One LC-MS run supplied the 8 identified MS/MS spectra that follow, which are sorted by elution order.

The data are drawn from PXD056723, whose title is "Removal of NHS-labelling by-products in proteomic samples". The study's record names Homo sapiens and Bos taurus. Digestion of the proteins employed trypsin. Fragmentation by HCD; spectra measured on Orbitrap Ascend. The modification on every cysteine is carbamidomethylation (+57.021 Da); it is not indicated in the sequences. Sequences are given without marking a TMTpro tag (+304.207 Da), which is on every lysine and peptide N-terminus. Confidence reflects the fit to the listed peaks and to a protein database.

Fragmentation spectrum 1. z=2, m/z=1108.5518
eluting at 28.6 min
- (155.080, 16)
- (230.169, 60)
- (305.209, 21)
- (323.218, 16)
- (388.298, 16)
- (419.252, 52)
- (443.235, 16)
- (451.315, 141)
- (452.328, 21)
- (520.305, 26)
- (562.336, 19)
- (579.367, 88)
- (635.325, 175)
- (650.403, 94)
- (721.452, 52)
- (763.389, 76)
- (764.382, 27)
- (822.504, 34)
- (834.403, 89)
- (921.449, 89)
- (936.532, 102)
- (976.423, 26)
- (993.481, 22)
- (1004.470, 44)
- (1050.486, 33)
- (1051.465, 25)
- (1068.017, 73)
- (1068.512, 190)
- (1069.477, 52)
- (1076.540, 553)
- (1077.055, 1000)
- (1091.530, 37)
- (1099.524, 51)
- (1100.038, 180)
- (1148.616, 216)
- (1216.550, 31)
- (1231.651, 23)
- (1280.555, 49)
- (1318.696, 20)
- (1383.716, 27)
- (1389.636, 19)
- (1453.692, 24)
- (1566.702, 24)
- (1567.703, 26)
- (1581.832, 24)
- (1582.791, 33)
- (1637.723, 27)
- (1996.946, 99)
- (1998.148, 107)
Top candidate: NTDQASM[Oxidation]PDNTAAQK
Estimated confidence: 99%
Other possibilities: none
Annotated peaks: 1148.616 y8 | 1068.512 b7 | 1100.038 p-NH3^2+ | 635.325 b3 | 451.315 y1 | 936.532 y6 | 650.403 y3 | 834.403 b5 | 921.449 b6 | 579.367 y2 | 763.389 b4 | 419.252 b1 | 721.452 y4 | 1099.524 p-H2O^2+ | 1280.555 b9 | 822.504 y5 | 1050.486 b7-H2O | 1637.723 b13 | 520.305 b2 | 1567.703 b12 iso1 | 1051.465 b7-NH3 | 1566.702 b12 | 1453.692 y11 | 1231.651 y9-CH4SO | 305.209 intact tag | 562.336 y2-NH3

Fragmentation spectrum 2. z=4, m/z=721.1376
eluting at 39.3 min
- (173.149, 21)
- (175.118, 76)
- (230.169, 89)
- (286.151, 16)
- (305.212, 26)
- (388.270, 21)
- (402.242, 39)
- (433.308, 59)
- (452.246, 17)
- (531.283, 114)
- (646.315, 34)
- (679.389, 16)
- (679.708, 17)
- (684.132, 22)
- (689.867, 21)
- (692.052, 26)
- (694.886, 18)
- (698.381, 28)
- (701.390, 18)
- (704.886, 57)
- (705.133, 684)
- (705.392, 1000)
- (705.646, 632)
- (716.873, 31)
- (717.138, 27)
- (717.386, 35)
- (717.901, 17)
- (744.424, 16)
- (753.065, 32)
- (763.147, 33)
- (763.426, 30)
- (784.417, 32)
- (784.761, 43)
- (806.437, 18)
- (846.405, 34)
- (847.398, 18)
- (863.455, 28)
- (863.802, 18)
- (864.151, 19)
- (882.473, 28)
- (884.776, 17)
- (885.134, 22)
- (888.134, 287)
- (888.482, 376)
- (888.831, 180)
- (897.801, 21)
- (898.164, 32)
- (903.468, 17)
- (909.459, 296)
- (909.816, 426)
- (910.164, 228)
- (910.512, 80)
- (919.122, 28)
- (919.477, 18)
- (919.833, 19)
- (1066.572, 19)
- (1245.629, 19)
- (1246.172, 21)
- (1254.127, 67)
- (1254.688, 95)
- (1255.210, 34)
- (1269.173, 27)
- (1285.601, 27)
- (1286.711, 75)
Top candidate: M[Oxidation]VQEAEKYKAEDEVQR
Estimated confidence: 90%
Other possibilities: none
Annotated peaks: 531.283 y4 | 175.118 y1 | 402.242 y3 | 846.405 y7 | 646.315 y5 | 784.417 b12^3+ | 716.873 p-NH3^4+ | 305.212 intact tag | 692.052 y12^3+ | 452.246 b1 | 679.389 b3 | 286.151 y2-NH3

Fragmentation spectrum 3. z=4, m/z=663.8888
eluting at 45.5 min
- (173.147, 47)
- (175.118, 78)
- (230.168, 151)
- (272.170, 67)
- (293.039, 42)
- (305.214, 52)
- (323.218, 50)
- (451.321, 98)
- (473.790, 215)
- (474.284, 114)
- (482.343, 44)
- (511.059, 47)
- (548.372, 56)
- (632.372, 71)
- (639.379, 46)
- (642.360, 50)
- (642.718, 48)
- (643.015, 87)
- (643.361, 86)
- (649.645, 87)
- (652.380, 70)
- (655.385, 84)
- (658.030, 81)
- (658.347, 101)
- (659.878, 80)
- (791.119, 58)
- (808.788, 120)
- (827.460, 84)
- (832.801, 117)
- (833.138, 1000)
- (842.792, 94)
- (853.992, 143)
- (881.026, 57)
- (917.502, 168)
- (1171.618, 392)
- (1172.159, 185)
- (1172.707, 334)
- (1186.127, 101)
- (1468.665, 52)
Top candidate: LLKEQEIEDQKNPR
Estimated confidence: 90%
Other possibilities: none
Annotated peaks: 473.790 y5^2+ | 853.992 b9^2+ | 643.361 y8-H2O^2+ | 175.118 y1 | 272.170 y2 | 305.214 intact tag | 482.343 b3^2+

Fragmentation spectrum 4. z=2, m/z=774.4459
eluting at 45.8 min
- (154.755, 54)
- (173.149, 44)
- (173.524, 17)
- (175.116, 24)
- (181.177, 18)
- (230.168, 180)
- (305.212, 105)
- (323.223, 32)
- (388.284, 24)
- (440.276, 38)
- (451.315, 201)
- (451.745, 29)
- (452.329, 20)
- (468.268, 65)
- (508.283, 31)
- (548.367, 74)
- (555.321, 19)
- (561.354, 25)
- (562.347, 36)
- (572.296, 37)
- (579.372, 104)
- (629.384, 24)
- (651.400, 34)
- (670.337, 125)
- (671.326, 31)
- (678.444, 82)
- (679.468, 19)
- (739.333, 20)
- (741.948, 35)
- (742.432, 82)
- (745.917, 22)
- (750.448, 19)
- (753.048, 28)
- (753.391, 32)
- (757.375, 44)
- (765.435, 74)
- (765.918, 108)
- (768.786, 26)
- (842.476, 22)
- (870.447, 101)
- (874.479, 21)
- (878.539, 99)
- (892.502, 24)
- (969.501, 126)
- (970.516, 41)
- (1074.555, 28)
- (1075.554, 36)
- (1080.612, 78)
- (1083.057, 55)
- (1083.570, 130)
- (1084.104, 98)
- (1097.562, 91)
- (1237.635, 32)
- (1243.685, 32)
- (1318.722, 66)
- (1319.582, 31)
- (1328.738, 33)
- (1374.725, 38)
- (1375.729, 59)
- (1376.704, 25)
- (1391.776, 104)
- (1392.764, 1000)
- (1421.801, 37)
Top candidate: YSDSLVQK
Estimated confidence: 99%
Other possibilities: none
Annotated peaks: 451.315 y1 | 969.501 b6 | 670.337 b3 | 765.918 p-NH3^2+ | 305.212 intact tag | 579.372 y2 | 870.447 b5 | 878.539 y5 | 1097.562 b7 | 678.444 y3 | 1080.612 y7 | 765.435 p-H2O^2+ | 468.268 b1 | 757.375 b4 | 440.276 a1 | 562.347 y2-NH3

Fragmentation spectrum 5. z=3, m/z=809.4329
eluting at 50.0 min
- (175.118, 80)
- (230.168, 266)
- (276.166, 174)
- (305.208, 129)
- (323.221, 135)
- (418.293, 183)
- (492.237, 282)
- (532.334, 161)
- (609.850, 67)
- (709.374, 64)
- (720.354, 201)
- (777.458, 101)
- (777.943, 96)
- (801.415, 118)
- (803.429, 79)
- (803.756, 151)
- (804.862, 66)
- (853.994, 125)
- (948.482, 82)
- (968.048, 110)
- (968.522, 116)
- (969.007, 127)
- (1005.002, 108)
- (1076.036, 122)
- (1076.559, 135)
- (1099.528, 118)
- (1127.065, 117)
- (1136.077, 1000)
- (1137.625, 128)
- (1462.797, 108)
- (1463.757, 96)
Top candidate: INPENSKLSDLDSETR
Estimated confidence: 90%
Other possibilities: none
Annotated peaks: 492.237 y4 | 720.354 y6 | 418.293 b1 | 276.166 y2 | 532.334 b2 | 803.756 p-NH3^3+ | 853.994 b10^2+ | 968.048 b12^2+ | 1005.002 y15^2+ | 175.118 y1 | 803.429 p-H2O^3+

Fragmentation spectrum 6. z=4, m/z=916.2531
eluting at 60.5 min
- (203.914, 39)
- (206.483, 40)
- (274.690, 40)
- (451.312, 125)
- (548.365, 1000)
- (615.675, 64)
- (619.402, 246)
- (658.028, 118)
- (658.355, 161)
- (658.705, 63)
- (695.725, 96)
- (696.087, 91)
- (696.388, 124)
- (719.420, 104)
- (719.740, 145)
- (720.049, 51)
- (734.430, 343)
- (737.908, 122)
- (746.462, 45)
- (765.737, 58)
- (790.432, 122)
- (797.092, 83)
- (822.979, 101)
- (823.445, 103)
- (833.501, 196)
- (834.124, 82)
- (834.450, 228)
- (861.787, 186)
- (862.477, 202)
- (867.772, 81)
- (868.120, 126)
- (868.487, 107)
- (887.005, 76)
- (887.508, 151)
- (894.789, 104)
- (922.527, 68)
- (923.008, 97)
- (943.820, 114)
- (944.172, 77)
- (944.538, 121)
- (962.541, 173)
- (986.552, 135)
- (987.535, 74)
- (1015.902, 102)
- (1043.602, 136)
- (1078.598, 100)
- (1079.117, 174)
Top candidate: NHEEEVKGLQAQIASSGLTVEVDAPK
Estimated confidence: 99%
Other possibilities: none
Annotated peaks: 548.365 y2 | 734.430 y4 | 619.402 y3 | 833.501 y5 | 962.541 y6 | 887.508 b10^2+ iso1 | 1043.602 y7-H2O | 986.552 b12^2+ | 451.312 y1 | 737.908 b7^2+ | 944.538 y6-H2O | 658.028 b12^3+ | 822.979 b9^2+ | 1078.598 b14^2+ | 695.725 b13^3+ | 834.124 b18^3+ | 887.005 b10^2+ | 922.527 b11^2+ | 274.690 y2^2+

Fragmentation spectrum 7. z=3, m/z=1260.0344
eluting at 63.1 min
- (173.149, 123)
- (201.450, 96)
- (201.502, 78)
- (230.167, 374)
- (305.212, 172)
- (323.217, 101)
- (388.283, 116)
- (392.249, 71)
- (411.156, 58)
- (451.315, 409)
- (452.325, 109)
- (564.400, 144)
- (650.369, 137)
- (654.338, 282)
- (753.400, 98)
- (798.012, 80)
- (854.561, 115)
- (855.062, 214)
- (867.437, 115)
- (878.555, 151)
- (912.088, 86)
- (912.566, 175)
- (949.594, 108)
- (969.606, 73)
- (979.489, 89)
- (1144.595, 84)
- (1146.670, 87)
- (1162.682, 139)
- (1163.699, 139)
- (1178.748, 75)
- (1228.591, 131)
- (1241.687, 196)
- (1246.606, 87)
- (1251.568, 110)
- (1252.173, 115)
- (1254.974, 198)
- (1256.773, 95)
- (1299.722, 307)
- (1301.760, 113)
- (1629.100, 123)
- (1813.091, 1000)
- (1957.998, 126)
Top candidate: SFDVNKPGCEVNDLKGGVAGGSILK
Estimated confidence: 90%
Other possibilities: none
Annotated peaks: 451.315 y1 | 1299.722 b15-H2O^2+ | 654.338 b3 | 855.062 y12^2+ iso1 | 305.212 intact tag | 878.555 y6 | 564.400 y2 | 1162.682 y10 | 650.369 b6^2+ | 867.437 b5 | 854.561 y12^2+ | 949.594 y7 | 753.400 b4 | 798.012 y11^2+ | 392.249 b1

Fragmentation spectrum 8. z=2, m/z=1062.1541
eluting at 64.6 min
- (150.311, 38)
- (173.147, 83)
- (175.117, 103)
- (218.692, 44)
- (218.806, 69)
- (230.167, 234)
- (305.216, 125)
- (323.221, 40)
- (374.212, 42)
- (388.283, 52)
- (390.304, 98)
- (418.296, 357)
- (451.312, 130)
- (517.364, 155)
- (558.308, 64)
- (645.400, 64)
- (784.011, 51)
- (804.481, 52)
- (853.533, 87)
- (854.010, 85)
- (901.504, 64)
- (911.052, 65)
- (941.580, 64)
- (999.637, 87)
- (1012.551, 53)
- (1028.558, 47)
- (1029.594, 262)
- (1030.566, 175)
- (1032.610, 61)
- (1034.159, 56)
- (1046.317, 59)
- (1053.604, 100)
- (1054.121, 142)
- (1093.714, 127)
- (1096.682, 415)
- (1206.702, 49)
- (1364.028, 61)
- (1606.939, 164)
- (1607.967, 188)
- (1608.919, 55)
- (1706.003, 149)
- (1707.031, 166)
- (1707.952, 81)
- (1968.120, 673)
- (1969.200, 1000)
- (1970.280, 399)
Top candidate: IVGSKPLYVALAQR
Estimated confidence: 90%
Other possibilities: none
Annotated peaks: 418.296 b1 | 1606.939 y12 | 517.364 b2 | 1706.003 y13 | 1093.714 b5 | 175.117 y1 | 390.304 a1 | 374.212 y3